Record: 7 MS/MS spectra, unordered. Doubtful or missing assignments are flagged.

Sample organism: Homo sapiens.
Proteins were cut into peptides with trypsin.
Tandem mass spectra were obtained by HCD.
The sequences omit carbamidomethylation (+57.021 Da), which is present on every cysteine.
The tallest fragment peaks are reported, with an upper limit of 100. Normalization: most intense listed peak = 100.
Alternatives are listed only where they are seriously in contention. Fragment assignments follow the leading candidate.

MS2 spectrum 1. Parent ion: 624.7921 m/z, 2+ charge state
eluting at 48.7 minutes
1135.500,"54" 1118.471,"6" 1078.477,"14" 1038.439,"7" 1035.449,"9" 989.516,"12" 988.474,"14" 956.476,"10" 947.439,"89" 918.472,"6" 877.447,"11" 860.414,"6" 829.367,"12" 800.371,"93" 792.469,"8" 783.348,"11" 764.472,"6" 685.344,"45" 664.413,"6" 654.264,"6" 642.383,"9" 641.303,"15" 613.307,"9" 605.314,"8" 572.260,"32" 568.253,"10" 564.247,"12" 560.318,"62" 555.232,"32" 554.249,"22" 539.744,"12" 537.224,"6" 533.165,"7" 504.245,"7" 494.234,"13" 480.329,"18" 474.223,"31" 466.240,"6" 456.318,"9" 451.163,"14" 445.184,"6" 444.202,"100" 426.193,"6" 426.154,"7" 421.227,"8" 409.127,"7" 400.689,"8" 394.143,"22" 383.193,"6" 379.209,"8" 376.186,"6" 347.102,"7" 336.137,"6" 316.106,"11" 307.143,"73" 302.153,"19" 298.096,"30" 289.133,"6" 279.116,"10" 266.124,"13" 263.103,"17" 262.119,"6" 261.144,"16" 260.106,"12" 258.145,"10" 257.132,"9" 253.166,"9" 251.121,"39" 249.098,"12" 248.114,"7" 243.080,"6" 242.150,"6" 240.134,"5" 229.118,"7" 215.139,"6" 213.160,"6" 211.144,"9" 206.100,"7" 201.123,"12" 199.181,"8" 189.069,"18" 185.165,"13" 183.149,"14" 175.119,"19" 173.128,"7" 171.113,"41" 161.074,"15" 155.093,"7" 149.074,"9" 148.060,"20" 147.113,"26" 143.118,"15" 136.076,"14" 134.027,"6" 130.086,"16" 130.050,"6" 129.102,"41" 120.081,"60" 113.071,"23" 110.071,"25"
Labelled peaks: 147.113 y1 +K | 307.143 y2 +C | 444.202 y3 +H | 572.260 y4 +Q | 685.344 y5 +I | 800.371 y6 +N(+0.98) | 400.689 y6++ | 947.439 y7 +F | 474.223 y7++ | 1078.477 y8 +M | 539.744 y8++ | 1135.500 y9 +G | 568.253 y9++ | 171.113 b2 +LG | 302.153 b3 +M | 564.247 b5 +FN(+0.98) | 129.102 y1-H2O | 130.086 y1-NH3 | 289.133 y2-H2O | 426.193 y3-H2O | 554.249 y4-H2O | 555.232 y4-NH3 | 783.348 y6-NH3 | 1118.471 y9-NH3 | 143.118 a2 | 161.074 internal-GM-CO | 189.069 internal-GM | 201.123 internal-N(+0.98)I-CO | 229.118 internal-N(+0.98)I | 242.150 internal-IQ | 251.121 internal-MF-CO | 263.103 internal-FN(+0.98) | 266.124 internal-QH | 279.116 internal-MF | 298.096 internal-HC | 336.137 internal-GMF | 376.186 internal-FN(+0.98)I | 379.209 internal-IQH | 394.143 internal-MFN(+0.98) | 426.154 internal-QHC | 451.163 internal-GMFN(+0.98) | 494.234 internal-N(+0.98)IQH | 504.245 internal-FN(+0.98)IQ | 110.071 imm H | 120.081 imm F
Top hit: LGMFN(+0.98)IQHCK [90%]
Bond coverage: 9 of 9

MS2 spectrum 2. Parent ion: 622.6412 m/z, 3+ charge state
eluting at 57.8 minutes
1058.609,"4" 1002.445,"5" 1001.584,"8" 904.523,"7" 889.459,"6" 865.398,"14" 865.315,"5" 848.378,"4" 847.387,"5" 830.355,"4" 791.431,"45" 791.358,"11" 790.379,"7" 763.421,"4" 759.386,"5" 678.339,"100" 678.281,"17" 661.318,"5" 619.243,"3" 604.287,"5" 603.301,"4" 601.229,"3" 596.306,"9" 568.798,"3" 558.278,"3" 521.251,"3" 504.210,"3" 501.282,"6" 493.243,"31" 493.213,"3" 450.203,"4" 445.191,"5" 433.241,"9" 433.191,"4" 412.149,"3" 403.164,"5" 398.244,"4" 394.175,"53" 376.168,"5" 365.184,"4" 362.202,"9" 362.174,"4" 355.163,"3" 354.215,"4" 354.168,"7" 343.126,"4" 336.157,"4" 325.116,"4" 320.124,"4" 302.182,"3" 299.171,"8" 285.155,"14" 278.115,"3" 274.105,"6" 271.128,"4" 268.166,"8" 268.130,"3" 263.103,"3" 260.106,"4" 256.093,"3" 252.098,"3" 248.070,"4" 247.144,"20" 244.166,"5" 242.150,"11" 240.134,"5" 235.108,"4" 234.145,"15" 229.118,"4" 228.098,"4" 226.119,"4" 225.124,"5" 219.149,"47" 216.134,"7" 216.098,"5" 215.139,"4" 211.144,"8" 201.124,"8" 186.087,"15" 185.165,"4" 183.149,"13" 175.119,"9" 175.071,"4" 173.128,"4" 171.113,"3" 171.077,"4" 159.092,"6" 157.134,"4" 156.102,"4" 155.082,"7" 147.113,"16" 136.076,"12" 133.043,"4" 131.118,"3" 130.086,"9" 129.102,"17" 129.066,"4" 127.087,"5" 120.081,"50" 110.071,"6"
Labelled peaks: 147.113 y1 +K | 234.145 y2 +S | 394.175 y3 +C | 493.243 y4 +V | 247.144 b2 +VF | 362.174 b3 +D | 129.102 y1-H2O | 130.086 y1-NH3 | 216.134 y2-H2O | 376.168 y3-H2O | 219.149 a2 | 256.093 internal-DGT-H2O | 268.166 internal-GPL | 274.105 internal-DGT | 285.155 internal-GQV | 299.171 internal-LGQ | 320.124 internal-FDG | 120.081 imm F | 133.043 imm C(cam)
Top hit: VFDGTSSNGPLLGQVCSK [90%]
Bond coverage: 6 of 17

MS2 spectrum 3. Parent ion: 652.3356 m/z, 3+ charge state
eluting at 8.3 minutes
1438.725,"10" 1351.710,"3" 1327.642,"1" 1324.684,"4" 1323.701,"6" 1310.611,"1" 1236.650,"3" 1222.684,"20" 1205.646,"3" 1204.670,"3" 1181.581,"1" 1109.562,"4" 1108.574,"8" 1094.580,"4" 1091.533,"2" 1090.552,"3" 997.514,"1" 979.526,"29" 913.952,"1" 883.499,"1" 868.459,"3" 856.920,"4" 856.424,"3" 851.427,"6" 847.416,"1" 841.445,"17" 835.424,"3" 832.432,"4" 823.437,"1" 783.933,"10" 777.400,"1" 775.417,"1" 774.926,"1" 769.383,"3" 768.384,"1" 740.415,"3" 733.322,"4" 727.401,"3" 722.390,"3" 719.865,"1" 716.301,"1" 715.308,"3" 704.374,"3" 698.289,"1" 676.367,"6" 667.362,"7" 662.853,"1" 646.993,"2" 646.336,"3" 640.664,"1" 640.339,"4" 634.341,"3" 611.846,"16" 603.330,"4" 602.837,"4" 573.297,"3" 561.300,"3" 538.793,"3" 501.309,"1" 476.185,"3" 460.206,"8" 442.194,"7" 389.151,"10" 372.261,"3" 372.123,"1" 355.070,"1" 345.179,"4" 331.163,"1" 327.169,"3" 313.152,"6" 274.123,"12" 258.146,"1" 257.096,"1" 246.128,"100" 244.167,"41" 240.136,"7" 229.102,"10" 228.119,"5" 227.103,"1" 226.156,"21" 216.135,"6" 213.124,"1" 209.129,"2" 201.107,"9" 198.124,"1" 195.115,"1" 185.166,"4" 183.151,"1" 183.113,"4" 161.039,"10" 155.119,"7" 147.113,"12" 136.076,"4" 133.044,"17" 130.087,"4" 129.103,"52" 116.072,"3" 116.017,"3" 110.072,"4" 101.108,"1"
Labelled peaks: 147.113 y1 +K | 244.167 y2 +P | 372.261 y3 +K | 501.309 y4 +E | 727.401 y6 +PE | 883.499 y7 +R | 1222.684 y10 +PIE | 611.846 y10++ | 676.367 y11++ +E | 740.415 y12++ +K | 783.933 y13++ +S | 841.445 y14++ +D | 561.300 y14+++ | 274.123 b2 +CI | 389.151 b3 +D | 476.185 b4 +S | 733.322 b6 +KE | 856.424 b14++ | 129.103 y1-H2O | 130.087 y1-NH3 | 226.156 y2-H2O | 1204.670 y10-H2O | 602.837 y10-H2O++ | 603.330 y10-NH3++ | 667.362 y11-H2O++ | 774.926 y13-H2O++ | 775.417 y13-NH3++ | 832.432 y14-H2O++ | 715.308 b6-H2O | 716.301 b6-NH3 | 847.416 b14-H2O++ | 133.044 a1 | 246.128 a2 | 646.336 precursor-H2O+++ | 198.124 internal-SK-H2O | 216.135 internal-SK | 227.103 internal-EP | 240.136 internal-KE-H2O | 258.146 internal-KE | 313.152 internal-DSK-H2O | 327.169 internal-SKE-H2O | 331.163 internal-DSK | 345.179 internal-SKE | 460.206 internal-DSKE | 722.390 internal-PIERPE | 101.108 imm K | 856.920 b14++ 13C
Top hit: CIDSKEPIERPEEKPK [99%]
Bond coverage: 11 of 15

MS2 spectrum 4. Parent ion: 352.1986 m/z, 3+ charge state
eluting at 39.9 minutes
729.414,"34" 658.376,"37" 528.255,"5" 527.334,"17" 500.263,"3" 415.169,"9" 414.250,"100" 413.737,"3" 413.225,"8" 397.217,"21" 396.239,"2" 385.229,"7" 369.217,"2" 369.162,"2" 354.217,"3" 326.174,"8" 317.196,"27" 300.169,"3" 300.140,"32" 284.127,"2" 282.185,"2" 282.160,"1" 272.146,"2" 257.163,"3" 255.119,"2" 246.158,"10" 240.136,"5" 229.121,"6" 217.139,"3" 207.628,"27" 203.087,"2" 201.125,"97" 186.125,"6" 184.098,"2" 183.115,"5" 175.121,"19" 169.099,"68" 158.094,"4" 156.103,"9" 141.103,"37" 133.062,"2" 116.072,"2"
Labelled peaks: 175.121 y1 +R | 246.158 y2 +A | 317.196 y3 +A | 414.250 y4 +P | 207.628 y4++ | 527.334 y5 +L | 658.376 y6 +M | 729.414 y7 +A | 413.737 y8++ +P | 229.121 b2 +DI | 326.174 b3 +P | 528.255 b5 +AM | 158.094 y1-NH3 | 300.169 y3-NH3 | 396.239 y4-H2O | 201.125 a2 | 141.103 internal-PA-CO | 169.099 internal-PA | 203.087 internal-AM | 240.136 internal-PAA | 282.185 internal-IPA | 300.140 internal-PAM | 413.225 internal-IPAM
Top hit: DIPAMLPAAR [99%]
Bond coverage: 8 of 9

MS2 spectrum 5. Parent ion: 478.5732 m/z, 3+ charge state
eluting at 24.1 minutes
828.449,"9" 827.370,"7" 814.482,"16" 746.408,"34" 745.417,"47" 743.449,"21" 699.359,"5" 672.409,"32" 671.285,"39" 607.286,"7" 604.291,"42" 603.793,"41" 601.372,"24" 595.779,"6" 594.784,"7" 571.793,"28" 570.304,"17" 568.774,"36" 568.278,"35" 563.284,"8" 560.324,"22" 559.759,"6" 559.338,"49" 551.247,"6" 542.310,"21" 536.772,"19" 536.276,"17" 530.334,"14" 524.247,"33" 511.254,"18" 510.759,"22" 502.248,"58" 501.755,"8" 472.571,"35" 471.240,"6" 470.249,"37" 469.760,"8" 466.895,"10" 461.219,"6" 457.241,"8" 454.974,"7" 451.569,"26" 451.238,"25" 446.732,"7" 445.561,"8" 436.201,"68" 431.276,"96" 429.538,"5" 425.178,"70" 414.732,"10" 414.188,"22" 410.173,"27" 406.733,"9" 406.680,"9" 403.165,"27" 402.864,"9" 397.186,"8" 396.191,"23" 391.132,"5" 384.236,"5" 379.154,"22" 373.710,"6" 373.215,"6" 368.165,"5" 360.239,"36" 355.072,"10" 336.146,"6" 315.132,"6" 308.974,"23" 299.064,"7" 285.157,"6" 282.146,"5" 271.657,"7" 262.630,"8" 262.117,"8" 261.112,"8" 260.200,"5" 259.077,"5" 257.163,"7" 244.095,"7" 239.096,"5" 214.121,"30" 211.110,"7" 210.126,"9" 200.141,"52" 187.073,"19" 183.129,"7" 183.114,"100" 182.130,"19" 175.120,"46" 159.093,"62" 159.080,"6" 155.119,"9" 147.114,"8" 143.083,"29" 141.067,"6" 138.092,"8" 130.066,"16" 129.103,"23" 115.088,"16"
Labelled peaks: 175.120 y1 +R | 360.239 y3 +GK | 431.276 y4 +A | 559.338 y5 +Q | 745.417 y6 +W | 373.215 y6++ | 446.732 y7++ +M(+15.99) | 510.759 y8++ +Q | 568.278 y9++ +D | 603.793 y10++ +A | 402.864 y10+++ | 542.310 y5-NH3 | 271.657 y5-NH3++ | 414.732 y7-CH4SO++ | 502.248 y8-NH3++ | 536.276 y9-CH4SO++ | 559.759 y9-NH3++ | 571.793 y10-CH4SO++ | 594.784 y10-H2O++ | 210.126 b2-H2O | 211.110 b2-NH3 | 282.146 b3-NH3 | 396.191 b4-H2O | 524.247 b5-H2O | 671.285 b6-H2O | 200.141 a2 | 457.241 precursor-CH4SO+++ | 472.571 precursor-H2O+++ | 257.163 internal-AGK | 315.132 internal-ADQ | 391.132 internal-DQM(+15.99) | 159.093 imm W | 604.291 y10++ 13C
Top hit: QVADQM(+15.99)WQAGKR [99%]
Bond coverage: 9 of 11

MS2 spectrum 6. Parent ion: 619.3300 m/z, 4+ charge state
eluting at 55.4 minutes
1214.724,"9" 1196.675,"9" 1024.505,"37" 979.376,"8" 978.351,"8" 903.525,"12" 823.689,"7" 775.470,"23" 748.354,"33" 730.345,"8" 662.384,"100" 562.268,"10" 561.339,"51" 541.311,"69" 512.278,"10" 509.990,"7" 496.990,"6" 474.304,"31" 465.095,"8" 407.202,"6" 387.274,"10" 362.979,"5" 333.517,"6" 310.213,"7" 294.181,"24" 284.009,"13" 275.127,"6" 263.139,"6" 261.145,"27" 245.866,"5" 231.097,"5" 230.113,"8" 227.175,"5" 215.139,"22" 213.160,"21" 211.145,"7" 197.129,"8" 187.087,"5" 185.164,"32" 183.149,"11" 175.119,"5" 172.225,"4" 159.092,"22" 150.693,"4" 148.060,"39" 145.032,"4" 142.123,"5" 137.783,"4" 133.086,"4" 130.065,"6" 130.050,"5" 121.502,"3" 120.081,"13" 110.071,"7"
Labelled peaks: 175.119 y1 +R | 387.274 y3 +IV | 474.304 y4 +S | 561.339 y5 +S | 662.384 y6 +T | 775.470 y7 +L | 903.525 y8 +Q | 1214.724 y11 +PIT | 275.127 b2 +HH | 562.268 b5 +SVT | 748.354 b6 +W | 730.345 b6-H2O | 183.149 internal-LP-CO | 185.164 internal-IV-CO | 197.129 internal-IT-H2O | 211.145 internal-LP | 213.160 internal-IV | 215.139 internal-IT | 230.113 internal-TQ | 231.097 internal-TE | 110.071 imm H | 159.092 imm W
Top hit: HHSVTWPATELPITQLTSSIVR with an M+1 precursor [65%]; alternatively HHSVTWPATELPITQ(+0.98)LTSSIVR [25%]

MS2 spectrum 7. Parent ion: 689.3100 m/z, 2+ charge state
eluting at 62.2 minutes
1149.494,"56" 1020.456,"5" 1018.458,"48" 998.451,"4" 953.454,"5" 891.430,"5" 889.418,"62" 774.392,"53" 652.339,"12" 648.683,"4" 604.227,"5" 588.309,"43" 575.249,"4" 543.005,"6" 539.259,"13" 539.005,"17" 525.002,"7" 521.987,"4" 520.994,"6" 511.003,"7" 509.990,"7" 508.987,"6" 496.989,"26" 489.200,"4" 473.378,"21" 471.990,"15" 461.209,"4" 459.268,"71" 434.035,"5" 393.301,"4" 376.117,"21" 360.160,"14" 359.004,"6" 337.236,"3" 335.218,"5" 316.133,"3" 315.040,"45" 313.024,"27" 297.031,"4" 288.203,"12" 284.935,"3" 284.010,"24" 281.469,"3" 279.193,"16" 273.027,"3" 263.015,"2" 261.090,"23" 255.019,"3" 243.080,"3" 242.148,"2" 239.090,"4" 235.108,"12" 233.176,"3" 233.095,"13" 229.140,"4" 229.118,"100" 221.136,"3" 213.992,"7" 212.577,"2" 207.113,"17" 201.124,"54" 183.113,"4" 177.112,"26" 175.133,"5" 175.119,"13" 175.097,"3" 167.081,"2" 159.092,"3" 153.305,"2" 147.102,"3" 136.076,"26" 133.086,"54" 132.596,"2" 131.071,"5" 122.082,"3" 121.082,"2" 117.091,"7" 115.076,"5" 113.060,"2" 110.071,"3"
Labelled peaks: 175.119 y1 +R | 288.203 y2 +L | 459.268 y4 +GN | 588.309 y5 +E | 774.392 y6 +W | 889.418 y7 +D | 1018.458 y8 +E | 1149.494 y9 +M | 575.249 y9++ | 229.118 b2 +VE | 360.160 b3 +M | 489.200 b4 +E | 604.227 b5 +D | 201.124 a2 | 461.209 a4 | 233.095 internal-EM-CO | 243.080 internal-EM-H2O | 261.090 internal-EM | 376.117 internal-MED | 159.092 imm W
Top hit: VEMEDWEGNLR [99%]
Bond coverage: 8 of 10